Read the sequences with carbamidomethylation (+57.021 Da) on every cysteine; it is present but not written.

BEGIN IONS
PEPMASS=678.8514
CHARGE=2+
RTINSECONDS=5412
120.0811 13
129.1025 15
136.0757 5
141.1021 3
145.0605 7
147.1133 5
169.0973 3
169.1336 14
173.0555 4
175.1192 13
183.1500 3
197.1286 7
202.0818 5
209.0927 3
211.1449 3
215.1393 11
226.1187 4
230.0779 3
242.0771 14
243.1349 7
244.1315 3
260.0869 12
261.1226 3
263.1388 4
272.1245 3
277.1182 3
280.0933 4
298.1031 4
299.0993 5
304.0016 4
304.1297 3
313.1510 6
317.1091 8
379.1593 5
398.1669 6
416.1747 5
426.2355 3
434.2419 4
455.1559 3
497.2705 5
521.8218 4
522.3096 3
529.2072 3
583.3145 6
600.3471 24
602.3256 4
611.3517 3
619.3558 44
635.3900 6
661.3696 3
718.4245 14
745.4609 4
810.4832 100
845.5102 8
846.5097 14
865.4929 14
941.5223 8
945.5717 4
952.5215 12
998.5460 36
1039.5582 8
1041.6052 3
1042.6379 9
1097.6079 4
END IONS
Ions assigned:
ion	m/z
y1	175.1192
y6	600.3471
y8	810.4832
y9	941.5223
y10	998.5460
y11	1097.6079
b2	173.0555
b3	260.0869
b5	416.1747
y6-NH3	583.3145
b3-H2O	242.0771
b5-H2O	398.1669
b6-H2O	529.2072
a2	145.0605
int. PL-CO	183.1500
int. PL	211.1449
int. PGSA	313.1510
int. PGSAI	426.2355
Possible sequences:
  DGSVGMPLPGSAIR (0.99)
Modifications: none
Molecular formula: C57H97N17O19S
Calculated mass: 1355.6867 Da
Cleavages seen: 7 of 13
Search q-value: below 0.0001
Residues the ladder does not order: D1-G2, P7-L8, P9-I13
Probable co-eluting peptide: SGGDSSFVPYLAR/2 at m/z 678.33, with b3 202.0818, b4 317.1091, y5 619.3558, y6 718.4245, y7 865.4929, y8 952.5215, y9 1039.5582

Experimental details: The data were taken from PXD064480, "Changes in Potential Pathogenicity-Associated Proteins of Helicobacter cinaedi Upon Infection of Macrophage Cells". Organism: Helicobacter cinaedi CCUG 18818 = ATCC BAA-847. Conditions of this sample: strain: ATCC BAA-847. The protease here was trypsin. The peptides were measured on Q Exactive HF.